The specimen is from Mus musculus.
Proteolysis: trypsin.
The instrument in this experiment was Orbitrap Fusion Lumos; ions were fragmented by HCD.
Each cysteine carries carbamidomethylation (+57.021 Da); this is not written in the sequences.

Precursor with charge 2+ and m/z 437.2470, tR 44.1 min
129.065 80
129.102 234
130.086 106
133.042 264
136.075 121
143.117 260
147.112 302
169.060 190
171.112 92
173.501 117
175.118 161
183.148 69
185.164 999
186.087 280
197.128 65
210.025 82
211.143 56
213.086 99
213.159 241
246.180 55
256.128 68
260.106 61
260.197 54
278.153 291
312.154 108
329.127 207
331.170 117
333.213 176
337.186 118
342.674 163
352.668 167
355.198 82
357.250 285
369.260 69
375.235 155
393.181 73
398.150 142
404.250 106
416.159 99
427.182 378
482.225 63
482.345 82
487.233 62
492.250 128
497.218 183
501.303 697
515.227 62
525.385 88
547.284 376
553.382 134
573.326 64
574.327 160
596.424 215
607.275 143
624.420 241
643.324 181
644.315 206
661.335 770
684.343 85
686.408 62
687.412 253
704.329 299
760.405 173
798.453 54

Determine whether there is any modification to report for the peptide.
Nope.

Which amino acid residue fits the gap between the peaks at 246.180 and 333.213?
Gap of 87.033 observed, consistent with residue mass 87.032 for serine (S).

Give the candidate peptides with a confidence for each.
{"LVCPASVK": "99%"}

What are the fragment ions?
129.102 [y1-H2O], 130.086 [y1-NH3], 133.042 [imm C(cam)], 147.112 [y1], 185.164 [a2], 213.159 [b2], 246.180 [y2], 256.128 [int(PAS)], 329.127 [int(CPA)], 331.170 [y6++], 333.213 [y3], 355.198 [int(PASV)], 404.250 [y4], 416.159 [int(CPAS)], 501.303 [y5], 643.324 [y6-H2O], 644.315 [y6-NH3], 661.335 [y6], 760.405 [y7]

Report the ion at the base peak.
Ion: a2. m/z: 185.164. Corresponds to the first 2 residues (LV), charge 1+, minus CO.

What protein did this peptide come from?
Transmembrane protein 26 (Tmem26, Q3UP23), residues 232 to 239.